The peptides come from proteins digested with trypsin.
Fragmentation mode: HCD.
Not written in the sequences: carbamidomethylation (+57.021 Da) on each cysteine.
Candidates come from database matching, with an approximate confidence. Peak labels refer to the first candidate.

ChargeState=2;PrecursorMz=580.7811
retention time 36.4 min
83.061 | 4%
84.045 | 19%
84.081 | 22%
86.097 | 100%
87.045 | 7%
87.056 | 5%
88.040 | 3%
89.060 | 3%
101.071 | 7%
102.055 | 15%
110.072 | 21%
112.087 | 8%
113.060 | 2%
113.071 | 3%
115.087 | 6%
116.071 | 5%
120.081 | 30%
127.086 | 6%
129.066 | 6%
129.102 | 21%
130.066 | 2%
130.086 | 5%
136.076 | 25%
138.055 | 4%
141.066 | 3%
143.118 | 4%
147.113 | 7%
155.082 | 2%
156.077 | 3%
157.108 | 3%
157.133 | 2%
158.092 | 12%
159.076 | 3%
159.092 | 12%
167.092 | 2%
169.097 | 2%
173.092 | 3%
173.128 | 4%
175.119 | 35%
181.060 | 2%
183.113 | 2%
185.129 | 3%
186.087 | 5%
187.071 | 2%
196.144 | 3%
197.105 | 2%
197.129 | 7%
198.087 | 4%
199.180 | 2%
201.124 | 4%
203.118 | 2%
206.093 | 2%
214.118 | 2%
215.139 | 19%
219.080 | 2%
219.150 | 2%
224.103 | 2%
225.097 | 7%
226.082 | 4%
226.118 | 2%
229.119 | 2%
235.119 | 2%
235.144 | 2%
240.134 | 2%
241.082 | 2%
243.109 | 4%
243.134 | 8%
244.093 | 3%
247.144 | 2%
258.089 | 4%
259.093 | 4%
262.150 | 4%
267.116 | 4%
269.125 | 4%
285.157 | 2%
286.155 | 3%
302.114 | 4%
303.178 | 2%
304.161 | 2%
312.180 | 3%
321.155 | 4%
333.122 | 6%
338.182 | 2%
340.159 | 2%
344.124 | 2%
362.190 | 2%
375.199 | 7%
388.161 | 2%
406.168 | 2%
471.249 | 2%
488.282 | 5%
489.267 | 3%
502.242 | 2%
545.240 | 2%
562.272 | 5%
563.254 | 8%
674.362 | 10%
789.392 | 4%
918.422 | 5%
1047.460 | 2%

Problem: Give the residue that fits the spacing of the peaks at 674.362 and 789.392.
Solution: The gap amounts to 115.030; the matching residue is aspartate (D) at residue mass 115.027.

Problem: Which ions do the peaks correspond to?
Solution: 175.119 = y1, 304.161 = y2, 375.199 = y3, 488.282 = y4, 674.362 = y5, 789.392 = y6, 243.134 = b2, 157.108 = y1-H2O, 158.092 = y1-NH3, 215.139 = a2, 84.045 = E-H2O immonium, 86.097 = L/I immonium, 88.040 = D immonium, 102.055 = E immonium, 112.087 = R-NH3 immonium, 159.092 = W immonium

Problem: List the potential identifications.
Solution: LEEDWIAER
Match confidence: 99%

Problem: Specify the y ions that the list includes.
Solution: y1, y2, y3, y4, y5 and y6.

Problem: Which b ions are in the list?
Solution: b2.

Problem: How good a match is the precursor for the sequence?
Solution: Since the calculated m/z is 580.7828, the error works out to -2.8 ppm.